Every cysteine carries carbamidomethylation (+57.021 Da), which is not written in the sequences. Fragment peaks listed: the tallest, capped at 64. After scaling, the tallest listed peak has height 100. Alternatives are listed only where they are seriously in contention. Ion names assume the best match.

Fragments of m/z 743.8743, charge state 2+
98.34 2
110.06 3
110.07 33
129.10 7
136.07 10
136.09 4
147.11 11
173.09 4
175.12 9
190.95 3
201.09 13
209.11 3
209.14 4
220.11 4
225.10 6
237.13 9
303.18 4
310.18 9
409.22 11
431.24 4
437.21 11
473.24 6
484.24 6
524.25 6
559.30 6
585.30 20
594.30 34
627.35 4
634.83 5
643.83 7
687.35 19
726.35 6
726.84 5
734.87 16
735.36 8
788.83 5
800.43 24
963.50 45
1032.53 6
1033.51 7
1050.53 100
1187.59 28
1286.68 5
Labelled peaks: imm. H at 110.07, imm. Y at 136.07, a2 at 173.09, y1 at 175.12, b2 at 201.09, internal VH-CO at 209.14, internal HS at 225.10, internal VH at 237.13, y2 at 303.18, a4 at 409.22, y3 at 431.24, b4 at 437.21, b5 at 524.25, y4 at 559.30, y9-H2O++ at 585.30, y9++ at 594.30, y10-H2O++ at 634.83, y10++ at 643.83, y5 at 687.35, prec-H2O++ at 734.87, prec-NH3++ at 735.36, y6 at 800.43, y7 at 963.50, y8-H2O at 1032.53, y8-NH3 at 1033.51, y8 at 1050.53, y9 at 1187.59, y10 at 1286.68
Top candidate: AEVHSYLQQQQR
Certainty: very strong, 99%
Other possibilities: none
Modified residues: none
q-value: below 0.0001
Protein: PLU-1 family protein (TGME49_253750, S8F7G4)
Taxon: Toxoplasma gondii
Measured neutral mass: 1485.734 Da

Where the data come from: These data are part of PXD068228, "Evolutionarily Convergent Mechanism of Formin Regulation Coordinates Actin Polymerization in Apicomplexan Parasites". The sample derives from Toxoplasma gondii ME49. Conditions of this sample: strain: ME49; extract: in-gel tryptic digest. Digested with trypsin. Data were collected on Orbitrap Eclipse.